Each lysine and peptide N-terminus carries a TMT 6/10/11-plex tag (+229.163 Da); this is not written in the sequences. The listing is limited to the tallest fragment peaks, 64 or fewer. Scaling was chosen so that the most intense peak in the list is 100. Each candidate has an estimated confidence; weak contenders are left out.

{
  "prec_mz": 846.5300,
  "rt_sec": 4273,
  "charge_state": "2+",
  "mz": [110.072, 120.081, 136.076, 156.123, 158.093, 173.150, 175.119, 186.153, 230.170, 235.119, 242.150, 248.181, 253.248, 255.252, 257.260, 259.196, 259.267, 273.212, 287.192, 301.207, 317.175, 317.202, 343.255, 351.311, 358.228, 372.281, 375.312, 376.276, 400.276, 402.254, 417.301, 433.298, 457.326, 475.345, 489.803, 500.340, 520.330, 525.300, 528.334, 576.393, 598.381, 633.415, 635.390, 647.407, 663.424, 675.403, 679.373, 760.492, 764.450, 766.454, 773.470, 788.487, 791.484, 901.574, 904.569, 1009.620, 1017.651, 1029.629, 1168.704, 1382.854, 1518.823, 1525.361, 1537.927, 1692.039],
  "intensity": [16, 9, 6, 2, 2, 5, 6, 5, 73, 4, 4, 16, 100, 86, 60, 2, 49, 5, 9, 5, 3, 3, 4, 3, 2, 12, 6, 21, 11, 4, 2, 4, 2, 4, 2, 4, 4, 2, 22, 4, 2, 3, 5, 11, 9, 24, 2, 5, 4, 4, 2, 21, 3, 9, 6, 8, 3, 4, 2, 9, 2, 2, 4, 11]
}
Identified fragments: y1 +K = 376.276; y2 +V = 475.345; y3 +T = 576.393; y4 +S = 663.424; y5 +Q = 791.484; y6 +I = 904.569; y7 +I = 1017.651; b1 +G = 287.192; b2 +L = 400.276; b3 +Q = 528.334; b4 +F = 675.403; b5 +I = 788.487; b6 +I = 901.574; b7 +Q = 1029.629; y5-H2O = 773.470; a1 = 259.196; a2 = 372.281; a3 = 500.340; a4 = 647.407; a5 = 760.492; p = 1692.039; immonium F = 120.081; tag ion = 230.170
Call: GLQFIIQSTVK
Match probability: 99%
Next best: n/a
Modifications: only the fixed ones
Elemental formula: C73[13C]8H136N16[15N]2O20
Share of listed intensity explained: 38%
Cleavages seen: 10 of 10
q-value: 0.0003
Order taken from the database: none

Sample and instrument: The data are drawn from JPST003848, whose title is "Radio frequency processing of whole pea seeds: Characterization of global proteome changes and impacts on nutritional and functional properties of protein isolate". Taxon: Lathyrus oleraceus subsp. oleraceus. Sample conditions: material: seed protein isolate. Protease: trypsin. Data were collected on Q Exactive.